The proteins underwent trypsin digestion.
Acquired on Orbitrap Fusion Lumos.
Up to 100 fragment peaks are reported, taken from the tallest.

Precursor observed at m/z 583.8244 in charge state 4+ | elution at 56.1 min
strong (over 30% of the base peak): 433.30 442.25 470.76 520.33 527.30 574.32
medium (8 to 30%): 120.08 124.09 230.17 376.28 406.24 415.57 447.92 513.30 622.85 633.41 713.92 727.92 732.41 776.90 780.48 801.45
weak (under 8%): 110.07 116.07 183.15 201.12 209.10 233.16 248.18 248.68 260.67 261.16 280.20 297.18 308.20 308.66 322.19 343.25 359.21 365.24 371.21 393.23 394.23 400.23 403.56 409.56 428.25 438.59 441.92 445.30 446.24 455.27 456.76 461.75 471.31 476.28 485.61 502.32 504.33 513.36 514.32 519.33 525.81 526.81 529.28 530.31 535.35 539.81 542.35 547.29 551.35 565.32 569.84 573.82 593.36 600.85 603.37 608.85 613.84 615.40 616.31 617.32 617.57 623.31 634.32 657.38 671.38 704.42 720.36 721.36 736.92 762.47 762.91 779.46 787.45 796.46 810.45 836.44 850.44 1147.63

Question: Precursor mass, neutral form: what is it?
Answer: The m/z less the proton mass (1.00728), all multiplied by 4, is 2331.268 Da.

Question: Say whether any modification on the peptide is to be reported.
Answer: Yes: a TMT 6/10/11-plex tag on the N-terminus, a TMT 6/10/11-plex tag on K6, phosphorylation on S7 and a TMT 6/10/11-plex tag on K15.

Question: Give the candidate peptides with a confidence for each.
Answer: [TMT6plex]-ESTSSK[TMT6plex]S[Phospho]PPIFLSGK[TMT6plex], probability 99%

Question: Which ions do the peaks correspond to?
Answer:
376.28  y1
433.30  y2
520.33  y3
260.67  y3 2+
633.41  y4
780.48  y5
359.21  b1
446.24  b2
547.29  b3
634.32  b4
721.36  b5
539.81  b6 2+
623.31  b7 2+
720.36  b9 2+
776.90  b10 2+
850.44  b11 2+
502.32  y3-H2O
615.40  y4-H2O
762.47  y5-H2O
529.28  b3-H2O
616.31  b4-H2O
1147.63  b7-H3PO4
574.32  b7-H3PO4 2+
622.85  b8-H3PO4 2+
671.38  b9-H3PO4 2+
727.92  b10-H3PO4 2+
801.45  b11-H3PO4 2+
308.20  PPI internal
455.27  PPIF internal
120.08  imm. F
230.17  cleaved tag

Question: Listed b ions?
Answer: b1, b2, b3, b4, b5, b6, b7, b9, b10 and b11.